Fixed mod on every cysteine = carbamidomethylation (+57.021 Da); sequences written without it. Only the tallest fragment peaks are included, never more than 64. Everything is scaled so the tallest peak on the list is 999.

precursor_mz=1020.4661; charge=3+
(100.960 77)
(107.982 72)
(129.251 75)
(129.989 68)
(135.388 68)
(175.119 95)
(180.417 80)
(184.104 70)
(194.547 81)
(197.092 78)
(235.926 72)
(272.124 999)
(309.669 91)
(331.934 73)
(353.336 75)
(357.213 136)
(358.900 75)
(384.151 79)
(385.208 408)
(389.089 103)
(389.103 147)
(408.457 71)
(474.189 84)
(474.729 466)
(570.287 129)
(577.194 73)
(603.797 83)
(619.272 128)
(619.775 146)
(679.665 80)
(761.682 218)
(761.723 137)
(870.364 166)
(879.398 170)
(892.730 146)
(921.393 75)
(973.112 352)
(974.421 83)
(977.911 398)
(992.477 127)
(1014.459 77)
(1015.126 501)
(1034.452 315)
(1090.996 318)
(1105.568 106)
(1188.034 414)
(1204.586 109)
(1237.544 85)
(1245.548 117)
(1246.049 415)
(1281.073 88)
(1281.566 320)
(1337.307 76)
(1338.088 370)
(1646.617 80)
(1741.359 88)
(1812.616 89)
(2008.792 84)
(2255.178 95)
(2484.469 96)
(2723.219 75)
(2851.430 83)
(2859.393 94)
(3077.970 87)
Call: (+42.01)-TAGINADGHLINTGQAMDSSDNSERTGER, probability 90%
Molecular formula: C120H195N41O51S; Mass error: +3.9 ppm; From protein: Transcription factor Sp3 (SP3, Q02447); Position in protein: 287-315; Taxon: Homo sapiens; Residues whose order the peaks leave open: T1-G3, G8-H9, N12-T13, G14-D18, S19-D21, N22-E24, R25-E28
Fragment matches: y(1)+ at 175.119; b(2)-H2O+ at 197.092; b(3)+ at 272.124; y(5)++ at 309.669; a(4)+ at 357.213; b(4)+ at 385.208; y(8)++ at 474.729; b(6)+ at 570.287; y(11)++ at 619.272; y(11)++ isotope at 619.775; y(16)++ at 870.364; b(9)+ at 879.398; y(18)++ at 977.911; b(10)+ at 992.477; precursor-H2O+++ at 1014.459; y(19)++ at 1034.452; y(20)++ at 1090.996; b(11)+ at 1105.568; y(22)++ at 1188.034; y(11)+ at 1237.544; y(23)++ at 1245.548; y(24)++ at 1281.073; y(25)++ at 1338.088

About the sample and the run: The sample was prepared from Homo sapiens. Precursors were fragmented using HCD.